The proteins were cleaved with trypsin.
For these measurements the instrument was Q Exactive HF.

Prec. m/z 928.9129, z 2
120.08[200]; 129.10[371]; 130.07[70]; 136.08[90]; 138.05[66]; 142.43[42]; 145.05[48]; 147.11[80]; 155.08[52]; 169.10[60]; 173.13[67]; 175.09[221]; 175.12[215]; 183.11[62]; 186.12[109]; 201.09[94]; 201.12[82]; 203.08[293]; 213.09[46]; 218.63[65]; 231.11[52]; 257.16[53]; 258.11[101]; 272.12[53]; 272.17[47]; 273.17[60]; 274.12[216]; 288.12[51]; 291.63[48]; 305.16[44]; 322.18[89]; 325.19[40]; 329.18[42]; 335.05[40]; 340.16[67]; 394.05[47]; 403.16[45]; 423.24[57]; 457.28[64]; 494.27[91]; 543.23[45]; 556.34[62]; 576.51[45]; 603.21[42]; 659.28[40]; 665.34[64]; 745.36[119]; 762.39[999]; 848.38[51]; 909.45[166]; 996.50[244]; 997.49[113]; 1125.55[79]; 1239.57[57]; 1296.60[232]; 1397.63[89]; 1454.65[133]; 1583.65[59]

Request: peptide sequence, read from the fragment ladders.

Charge 2+ and m/z 928.9129 put the neutral mass of the precursor at 1855.811 Da.

Take water plus a proton (19.018) as the start and read the y series from the C-terminus:
y1 175.12: +156.10 = R
y2 322.18: +147.06 = F
y3 423.24: +101.06 = T
y4 494.27: +71.03 = A
y6 665.34: +171.07 = a mass that would fit G + N
y7 762.39: +97.05 = P
y8 909.45: +147.06 = F
y9 996.50: +87.05 = S
y10 1125.55: +129.05 = E
y12 1296.60: +171.05 = a mass that would fit G + N
y13 1397.63: +101.03 = T
y14 1454.65: +57.02 = G
Gap between the last y ion and the whole peptide (MH+): 402.17 = a stretch of undetermined residues

The b ladder begins at 1.007 (a proton) and is read from the N-terminus:
b2 203.08: +202.07 = a mass that would fit A + M, or C + V, or D + S
b3 274.12: +71.04 = A
b4 403.16: +129.04 = E

Together the steps give [202.07 Da]AEGT[171.05 Da]ESFP[171.07 Da]ATFR, with each open stretch written as its mass.

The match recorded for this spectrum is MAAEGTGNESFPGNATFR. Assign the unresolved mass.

MA accounts for the 202.07 gap (calc. 202.078).
GN accounts for the 171.05 gap (calc. 171.064).
GN accounts for the 171.07 gap (calc. 171.064).
Its calculated mass is 1855.816 Da, and the precursor gives 1855.811.

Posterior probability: 99%
Fragment annotation:
  175.12 y1
  322.18 y2
  423.24 y3
  494.27 y4
  665.34 y6
  762.39 y7
  909.45 y8
  996.50 y9
  1125.55 y10
  1239.57 y11
  1296.60 y12
  1397.63 y13
  1454.65 y14
  203.08 b2
  274.12 b3
  403.16 b4
  305.16 y2-NH3
  745.36 y7-NH3
  175.09 a2
  155.08 PG internal
  201.09 AE internal
  258.11 AEG internal
  272.12 AAE internal
  288.12 EGT internal
  340.16 PGNA internal
  120.08 immonium F